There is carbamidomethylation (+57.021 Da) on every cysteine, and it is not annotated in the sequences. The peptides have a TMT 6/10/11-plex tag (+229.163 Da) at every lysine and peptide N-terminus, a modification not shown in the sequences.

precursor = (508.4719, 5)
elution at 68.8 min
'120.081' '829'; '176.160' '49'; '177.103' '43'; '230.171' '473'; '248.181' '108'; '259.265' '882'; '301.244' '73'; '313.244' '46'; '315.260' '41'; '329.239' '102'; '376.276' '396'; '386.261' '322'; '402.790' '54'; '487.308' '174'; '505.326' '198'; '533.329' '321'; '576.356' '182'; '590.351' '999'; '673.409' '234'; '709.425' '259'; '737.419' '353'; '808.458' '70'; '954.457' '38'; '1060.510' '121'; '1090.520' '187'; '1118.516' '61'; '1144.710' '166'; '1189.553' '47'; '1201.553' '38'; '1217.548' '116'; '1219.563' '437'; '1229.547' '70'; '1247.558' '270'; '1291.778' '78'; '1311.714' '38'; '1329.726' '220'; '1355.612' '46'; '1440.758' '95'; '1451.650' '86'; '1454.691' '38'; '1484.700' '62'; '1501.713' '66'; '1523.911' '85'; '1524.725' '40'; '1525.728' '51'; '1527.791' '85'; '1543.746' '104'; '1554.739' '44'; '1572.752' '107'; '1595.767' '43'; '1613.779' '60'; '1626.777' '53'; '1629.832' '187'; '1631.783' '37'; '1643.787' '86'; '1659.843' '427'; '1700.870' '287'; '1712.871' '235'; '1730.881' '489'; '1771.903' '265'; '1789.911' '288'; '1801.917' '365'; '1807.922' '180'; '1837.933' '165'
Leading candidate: VGFGFAAGGSEFGGKPAEK, carrying a calcium ion in place of two protons (+37.947 Da) at an undetermined site (prob. 0.90)
From protein: Uncharacterized spore protein YtfJ (ytfJ, O34806) | Position in protein: 45-63 | Taxon: Bacillus subtilis
Peak assignments: 120.081 (Imm-F); 230.171 (tag ion); 301.244 (a1); 329.239 (b1); 376.276 (y1); 386.261 (b2); 487.308 (y2-H2O); 533.329 (b3); 576.356 (y3); 590.351 (b4); 673.409 (y4); 709.425 (a5); 737.419 (b5); 808.458 (b6); 1144.710 (y7); 1219.563 (a11); 1229.547 (b11-H2O); 1247.558 (b11); 1291.778 (y8); 1440.758 (y9-H2O); 1451.650 (b13); 1527.791 (y10-H2O); 1659.843 (y12); 1712.871 (y13-H2O); 1730.881 (y13); 1801.917 (y14)

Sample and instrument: The origin of the sample is Bacillus subtilis PY79. Sample details: strain: PY79; material: mature spores; extract: high pH reversed-phase peptide fraction; fraction: 6. Proteins were proteolysed with trypsin. These spectra were measured on Orbitrap Fusion.